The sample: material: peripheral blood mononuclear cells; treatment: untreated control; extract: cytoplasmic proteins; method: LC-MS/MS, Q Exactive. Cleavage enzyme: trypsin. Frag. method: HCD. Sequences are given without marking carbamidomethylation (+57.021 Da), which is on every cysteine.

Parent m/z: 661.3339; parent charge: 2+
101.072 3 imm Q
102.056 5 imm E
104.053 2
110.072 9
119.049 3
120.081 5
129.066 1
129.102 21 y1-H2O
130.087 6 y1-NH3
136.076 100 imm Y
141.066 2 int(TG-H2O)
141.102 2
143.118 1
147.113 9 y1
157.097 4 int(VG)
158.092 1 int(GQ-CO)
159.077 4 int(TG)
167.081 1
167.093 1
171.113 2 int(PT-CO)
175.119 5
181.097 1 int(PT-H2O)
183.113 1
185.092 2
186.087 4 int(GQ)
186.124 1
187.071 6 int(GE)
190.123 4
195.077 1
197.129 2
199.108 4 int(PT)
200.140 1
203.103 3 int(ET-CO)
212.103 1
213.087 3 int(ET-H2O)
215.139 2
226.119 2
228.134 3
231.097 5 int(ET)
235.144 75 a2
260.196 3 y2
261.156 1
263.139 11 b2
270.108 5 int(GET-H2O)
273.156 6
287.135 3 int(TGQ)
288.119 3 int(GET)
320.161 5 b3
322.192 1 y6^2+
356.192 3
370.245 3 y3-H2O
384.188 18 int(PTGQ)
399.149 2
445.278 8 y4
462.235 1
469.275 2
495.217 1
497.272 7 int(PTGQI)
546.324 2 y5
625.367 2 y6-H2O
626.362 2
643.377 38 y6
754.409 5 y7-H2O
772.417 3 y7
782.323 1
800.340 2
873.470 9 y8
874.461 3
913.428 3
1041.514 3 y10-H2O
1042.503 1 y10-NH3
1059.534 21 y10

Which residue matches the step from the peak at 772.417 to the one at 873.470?
The separation is 101.053, consistent with threonine (T) at residue mass 101.048.

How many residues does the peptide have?
The peptide is 12 residues long.

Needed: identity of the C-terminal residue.
K = lysine.

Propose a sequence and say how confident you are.
YVGETQ[+0.9840]PTGQIK (confidence 0.99)

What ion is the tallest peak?
m/z 136.076 = imm Y; the immonium ion of tyrosine.

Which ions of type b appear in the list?
b2 and b3.

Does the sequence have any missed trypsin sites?
No missed cleavages.

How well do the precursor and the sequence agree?
Computed m/z 661.3353, giving -2.2 ppm error.